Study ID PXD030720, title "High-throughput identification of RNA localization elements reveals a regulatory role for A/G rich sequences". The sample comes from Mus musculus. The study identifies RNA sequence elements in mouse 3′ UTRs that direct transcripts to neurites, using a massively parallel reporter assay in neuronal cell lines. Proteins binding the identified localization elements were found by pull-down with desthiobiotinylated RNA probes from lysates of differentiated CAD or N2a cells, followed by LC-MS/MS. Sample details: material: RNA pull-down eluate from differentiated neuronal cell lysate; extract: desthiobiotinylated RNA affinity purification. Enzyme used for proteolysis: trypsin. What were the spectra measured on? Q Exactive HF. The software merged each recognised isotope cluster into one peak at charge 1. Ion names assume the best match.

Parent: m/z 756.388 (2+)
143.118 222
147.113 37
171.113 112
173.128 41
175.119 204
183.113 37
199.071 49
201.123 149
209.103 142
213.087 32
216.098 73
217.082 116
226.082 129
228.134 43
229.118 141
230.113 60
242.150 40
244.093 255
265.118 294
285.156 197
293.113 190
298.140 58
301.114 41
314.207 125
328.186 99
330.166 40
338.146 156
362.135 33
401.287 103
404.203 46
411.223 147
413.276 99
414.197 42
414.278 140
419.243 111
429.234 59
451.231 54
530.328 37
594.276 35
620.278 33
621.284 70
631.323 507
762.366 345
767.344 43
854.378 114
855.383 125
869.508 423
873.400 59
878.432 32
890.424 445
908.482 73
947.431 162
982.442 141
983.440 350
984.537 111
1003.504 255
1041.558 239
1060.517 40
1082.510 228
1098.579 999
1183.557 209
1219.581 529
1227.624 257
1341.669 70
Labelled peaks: 175.119 y1, 401.287 y3, 530.328 y4, 869.508 y7, 984.537 y8, 1041.558 y9, 1098.579 y10, 1227.624 y11, 1341.669 y12, 171.113 b2, 285.156 b3, 414.197 b4, 982.442 b10, 143.118 a2, 226.082 int. EGG-H2O, 244.093 int. EGG, 301.114 int. NEG
Top hit: GINEGGDLPEELLR - 99%
PTMs: none
Share of listed intensity explained: 36%
Species: Mus musculus
Measured neutral mass: 1510.761 Da